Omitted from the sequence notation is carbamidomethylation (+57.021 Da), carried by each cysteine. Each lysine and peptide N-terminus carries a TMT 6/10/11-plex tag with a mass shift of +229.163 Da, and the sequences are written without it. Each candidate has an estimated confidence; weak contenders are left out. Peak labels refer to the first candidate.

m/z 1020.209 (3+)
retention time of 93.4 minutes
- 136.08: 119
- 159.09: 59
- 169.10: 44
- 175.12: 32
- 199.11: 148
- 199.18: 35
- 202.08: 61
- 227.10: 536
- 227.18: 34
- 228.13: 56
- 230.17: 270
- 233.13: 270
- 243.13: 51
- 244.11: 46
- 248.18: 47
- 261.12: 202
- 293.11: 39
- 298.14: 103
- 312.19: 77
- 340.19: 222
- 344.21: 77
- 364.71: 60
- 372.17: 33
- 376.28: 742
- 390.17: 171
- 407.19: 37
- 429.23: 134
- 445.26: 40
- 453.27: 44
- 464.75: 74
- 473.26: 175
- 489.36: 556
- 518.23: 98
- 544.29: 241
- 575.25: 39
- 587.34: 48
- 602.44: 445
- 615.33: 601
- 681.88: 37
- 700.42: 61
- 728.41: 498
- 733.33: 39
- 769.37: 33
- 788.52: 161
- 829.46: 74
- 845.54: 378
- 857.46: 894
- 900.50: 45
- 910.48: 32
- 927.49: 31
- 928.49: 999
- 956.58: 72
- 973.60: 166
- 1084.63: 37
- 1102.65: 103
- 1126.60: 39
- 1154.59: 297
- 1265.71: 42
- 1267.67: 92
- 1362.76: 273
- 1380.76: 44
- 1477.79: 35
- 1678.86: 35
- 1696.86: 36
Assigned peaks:
136.08 → Y immonium
159.09 → W immonium
169.10 → int(AP)
199.11 → int(PE-CO)
199.18 → int(IL-CO)
202.08 → int(NS)
227.10 → int(PE)
227.18 → int(IL)
228.13 → int(LN)
230.17 → cleaved tag
233.13 → int(PY-CO)
243.13 → int(LE)
244.11 → int(GW)
261.12 → int(PY)
293.11 → int(YE)
298.14 → int(EAP)
340.19 → int(PEI)
344.21 → b1
372.17 → int(QGW)
376.28 → y1
390.17 → int(PYE)
445.26 → a2
453.27 → int(PEIL)
473.26 → b2
489.36 → y2
518.23 → int(PYEQ)
544.29 → b3
575.25 → int(PYEQG)
587.34 → a4
602.44 → y3
615.33 → b4
681.88 → y9 2+
700.42 → a5
728.41 → b5
788.52 → y4
829.46 → a6
845.54 → y5
857.46 → b6
900.50 → a7
910.48 → b7-H2O
928.49 → b7
956.58 → y6-NH3
973.60 → y6
1084.63 → y7-H2O
1102.65 → y7
1126.60 → a9
1154.59 → b9
1265.71 → y8
1267.67 → b10
1362.76 → y9
1380.76 → b11
1477.79 → y10
1678.86 → y12
1696.86 → b14
Ranked matches:
  NEAALEAPEILNSDPYEQGWLLK (prob. 99%)
Modifications: only the fixed ones; Elemental formula: C133[13C]8H218N30[15N]2O43; Matched intensity: 95%; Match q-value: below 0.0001; Source protein: Glycine cleavage system H protein (gcvH, Q31LJ3); Taxon: Synechococcus elongatus

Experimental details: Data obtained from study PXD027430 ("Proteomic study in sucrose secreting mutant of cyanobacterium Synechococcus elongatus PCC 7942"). The sample was prepared from Synechococcus elongatus PCC 7942 = FACHB-805. Sample conditions: strain: PCC 7942. Protein digestion was performed with trypsin. Tandem mass spectra were obtained on Q Exactive HF.